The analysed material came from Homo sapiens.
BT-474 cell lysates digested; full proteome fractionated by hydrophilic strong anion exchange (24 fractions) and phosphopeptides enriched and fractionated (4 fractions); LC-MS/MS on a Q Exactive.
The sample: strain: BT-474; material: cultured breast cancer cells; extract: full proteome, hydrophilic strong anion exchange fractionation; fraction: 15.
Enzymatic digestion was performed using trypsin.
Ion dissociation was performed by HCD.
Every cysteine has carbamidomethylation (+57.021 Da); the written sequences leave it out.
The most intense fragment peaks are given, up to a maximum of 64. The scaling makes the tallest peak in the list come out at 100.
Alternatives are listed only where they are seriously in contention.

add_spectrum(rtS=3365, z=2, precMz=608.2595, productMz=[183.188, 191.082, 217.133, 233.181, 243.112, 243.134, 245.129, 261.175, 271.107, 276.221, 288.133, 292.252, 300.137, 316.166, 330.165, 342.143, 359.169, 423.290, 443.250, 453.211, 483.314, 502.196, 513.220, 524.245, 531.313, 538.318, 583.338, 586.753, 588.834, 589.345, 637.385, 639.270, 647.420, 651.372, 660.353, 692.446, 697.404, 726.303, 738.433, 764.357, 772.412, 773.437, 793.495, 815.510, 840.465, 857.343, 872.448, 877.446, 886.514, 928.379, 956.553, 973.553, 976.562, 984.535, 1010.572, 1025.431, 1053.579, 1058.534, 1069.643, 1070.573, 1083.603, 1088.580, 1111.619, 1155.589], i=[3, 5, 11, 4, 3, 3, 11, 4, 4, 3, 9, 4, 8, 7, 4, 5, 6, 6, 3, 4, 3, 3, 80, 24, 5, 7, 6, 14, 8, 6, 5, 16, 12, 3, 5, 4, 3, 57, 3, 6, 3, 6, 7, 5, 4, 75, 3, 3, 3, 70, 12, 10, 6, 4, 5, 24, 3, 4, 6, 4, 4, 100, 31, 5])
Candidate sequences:
* (+43.01)-FPAMSDAYDR (99%)
Formula: C52H74N14O18S
Theoretical neutral mass: 1214.5026 Da
Mass error: +1.5 ppm
Share of listed intensity explained: 49%
Bond coverage: 7 of 9
Measured neutral mass: 1214.504 Da
Order not shown by the fragments: Y8-R10
Annotated peaks: 453.21 = y3+, 524.25 = y4+, 639.27 = y5+, 726.30 = y6+, 857.34 = y7+, 928.38 = y8+, 1025.43 = y9+, 513.22 = y9++, 191.08 = b1+, 288.13 = b2+, 359.17 = b3+, 300.14 = internal-PAM, 502.20 = internal-PAMSD